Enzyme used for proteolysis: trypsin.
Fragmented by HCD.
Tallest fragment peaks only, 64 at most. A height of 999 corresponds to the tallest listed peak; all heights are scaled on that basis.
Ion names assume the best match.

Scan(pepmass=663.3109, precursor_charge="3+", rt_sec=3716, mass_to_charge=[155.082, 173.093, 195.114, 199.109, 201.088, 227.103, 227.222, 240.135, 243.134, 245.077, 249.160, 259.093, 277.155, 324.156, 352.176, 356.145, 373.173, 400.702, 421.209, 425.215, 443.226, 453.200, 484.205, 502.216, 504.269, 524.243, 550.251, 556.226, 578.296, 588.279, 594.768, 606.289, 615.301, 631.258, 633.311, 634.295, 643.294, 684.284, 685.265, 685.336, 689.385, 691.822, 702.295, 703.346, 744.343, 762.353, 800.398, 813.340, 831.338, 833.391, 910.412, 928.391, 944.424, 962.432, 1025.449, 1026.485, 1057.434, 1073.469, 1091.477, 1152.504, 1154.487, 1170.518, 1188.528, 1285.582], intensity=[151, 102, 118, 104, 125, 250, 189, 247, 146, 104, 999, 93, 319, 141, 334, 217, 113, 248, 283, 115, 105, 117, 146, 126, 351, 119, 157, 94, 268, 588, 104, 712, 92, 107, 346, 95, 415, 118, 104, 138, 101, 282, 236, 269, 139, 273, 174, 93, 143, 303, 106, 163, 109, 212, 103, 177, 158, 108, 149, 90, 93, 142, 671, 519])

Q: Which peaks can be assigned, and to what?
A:
y4+: 504.269
y5+ +E: 633.311
y6+ +E: 762.353
y7+ +A: 833.391
y8+ +E: 962.432
y9+ +E: 1091.477
y10+ +P: 1188.528
y10++: 594.768
y11+ +P: 1285.582
y11++: 643.294
y12++ +P: 691.822
b2+ +LY: 277.155
b4+ +GS: 421.209
b7+ +AGG: 606.289
b8+ +P: 703.346
b9+ +P: 800.398
b11+ +PE: 1026.485
y2-H2O+: 243.134
y5-H2O+: 615.301
y6-H2O+: 744.343
y8-H2O+: 944.424
y9-H2O+: 1073.469
y10-H2O+: 1170.518
y11-H2O++: 634.295
b7-H2O+: 588.279
b8-H2O+: 685.336
a2+: 249.160
a7+: 578.296
internal-GP: 155.082
internal-EA-CO: 173.093
internal-PP: 195.114
internal-PE-CO: 199.109
internal-EA: 201.088
internal-PE: 227.103
internal-DE: 245.077
internal-EE: 259.093
internal-PPE: 324.156
internal-PEE: 356.145
internal-EKD: 373.173
internal-PPEE: 453.200
internal-EEKD: 502.216
internal-PPPEE: 550.251
internal-PEEAE: 556.226
internal-PEEAEE: 685.265

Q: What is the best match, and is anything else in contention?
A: LYGSAGGPPPEEAEEKDEL
Reliability: 0.99
Competing matches: -